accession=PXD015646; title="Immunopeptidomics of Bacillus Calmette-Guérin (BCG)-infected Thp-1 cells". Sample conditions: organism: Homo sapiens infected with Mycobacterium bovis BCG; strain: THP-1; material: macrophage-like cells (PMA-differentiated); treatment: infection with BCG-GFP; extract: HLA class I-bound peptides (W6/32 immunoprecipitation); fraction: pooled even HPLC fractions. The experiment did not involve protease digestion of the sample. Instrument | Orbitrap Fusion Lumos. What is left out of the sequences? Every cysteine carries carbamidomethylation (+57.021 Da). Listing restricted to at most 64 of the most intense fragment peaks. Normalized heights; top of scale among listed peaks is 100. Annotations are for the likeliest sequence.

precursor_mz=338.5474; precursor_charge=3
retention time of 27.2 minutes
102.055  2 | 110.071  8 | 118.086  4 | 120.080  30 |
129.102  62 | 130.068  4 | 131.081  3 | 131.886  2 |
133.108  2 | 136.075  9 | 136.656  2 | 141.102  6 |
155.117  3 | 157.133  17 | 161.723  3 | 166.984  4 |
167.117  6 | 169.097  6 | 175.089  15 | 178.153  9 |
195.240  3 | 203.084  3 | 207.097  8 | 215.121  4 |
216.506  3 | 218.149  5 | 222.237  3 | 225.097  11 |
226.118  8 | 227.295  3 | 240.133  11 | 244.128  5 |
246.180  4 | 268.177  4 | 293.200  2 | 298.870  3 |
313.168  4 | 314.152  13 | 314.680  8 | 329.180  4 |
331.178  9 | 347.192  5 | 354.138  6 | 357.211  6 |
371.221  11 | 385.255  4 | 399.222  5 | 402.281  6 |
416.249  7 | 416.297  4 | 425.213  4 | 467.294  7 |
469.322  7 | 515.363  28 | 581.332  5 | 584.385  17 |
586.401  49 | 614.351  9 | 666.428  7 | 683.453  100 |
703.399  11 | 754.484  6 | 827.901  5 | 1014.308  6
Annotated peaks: 118.09 is y_1, 240.13 is internal APA, 246.18 is y_2, 313.17 is b_3-H2O, 314.15 is b_3-NH3, 331.18 is b_3, 385.26 is y_3-NH3, 402.28 is y_3, 469.32 is internal ALRK, 515.36 is y_4, 586.40 is y_5, 666.43 is y_6-NH3, 683.45 is y_6, 754.48 is y_7
Best candidate: KMAPALRKV (very strong, 99%)
Formula: C45H84N14O10S; Calculated mass: 1012.6216 Da; Bond coverage: 7 of 8; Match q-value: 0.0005